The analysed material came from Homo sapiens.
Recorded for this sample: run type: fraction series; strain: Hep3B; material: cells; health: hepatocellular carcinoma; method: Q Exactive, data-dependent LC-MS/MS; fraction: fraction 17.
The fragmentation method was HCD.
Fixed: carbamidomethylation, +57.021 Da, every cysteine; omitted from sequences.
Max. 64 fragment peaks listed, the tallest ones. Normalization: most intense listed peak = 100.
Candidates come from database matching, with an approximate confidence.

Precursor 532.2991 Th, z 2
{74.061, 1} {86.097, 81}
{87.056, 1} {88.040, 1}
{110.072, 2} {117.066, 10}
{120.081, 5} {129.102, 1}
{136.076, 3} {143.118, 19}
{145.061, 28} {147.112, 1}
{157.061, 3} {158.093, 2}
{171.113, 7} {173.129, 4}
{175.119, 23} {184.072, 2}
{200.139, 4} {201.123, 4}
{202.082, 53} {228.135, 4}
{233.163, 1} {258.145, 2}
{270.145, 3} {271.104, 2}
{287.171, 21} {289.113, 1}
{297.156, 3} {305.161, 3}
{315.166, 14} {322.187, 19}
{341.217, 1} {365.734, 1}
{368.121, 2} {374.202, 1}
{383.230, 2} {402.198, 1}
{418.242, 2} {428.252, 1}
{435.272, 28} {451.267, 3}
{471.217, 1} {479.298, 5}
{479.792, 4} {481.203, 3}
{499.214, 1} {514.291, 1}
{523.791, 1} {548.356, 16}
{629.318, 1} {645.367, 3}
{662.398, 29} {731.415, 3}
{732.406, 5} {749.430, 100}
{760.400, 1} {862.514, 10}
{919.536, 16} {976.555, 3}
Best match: SGGLSNLLFR [very high, 99%]
Molecular formula: C47H78N14O14
Monoisotopic mass: 1062.5822 Da
Precursor mass error: +1.4 ppm
Intensity explained: 93%
Measured neutral mass: 1062.584 Da
Order not shown by the fragments: none
Peak labels:
  86.097 immonium L/I
  87.056 immonium N
  117.066 a2
  120.081 immonium F
  143.118 int GL-CO
  145.061 b2
  158.093 y1-NH3
  171.113 int GL
  173.129 int LS-CO
  175.119 y1
  184.072 b3-H2O
  200.139 int NL-CO
  201.123 int LS
  202.082 b3
  228.135 int NL
  258.145 int GLS
  287.171 a4
  297.156 b4-H2O
  305.161 y2-NH3
  315.166 b4
  322.187 y2
  341.217 int NLL
  374.202 a5
  402.198 b5
  418.242 y3-NH3
  428.252 int LSNL
  435.272 y3
  451.267 y8-H2O++
  499.214 b6-NH3
  548.356 y4
  629.318 b7
  645.367 y5-NH3
  662.398 y5
  731.415 y6-H2O
  732.406 y6-NH3
  749.430 y6
  862.514 y7
  919.536 y8
  976.555 y9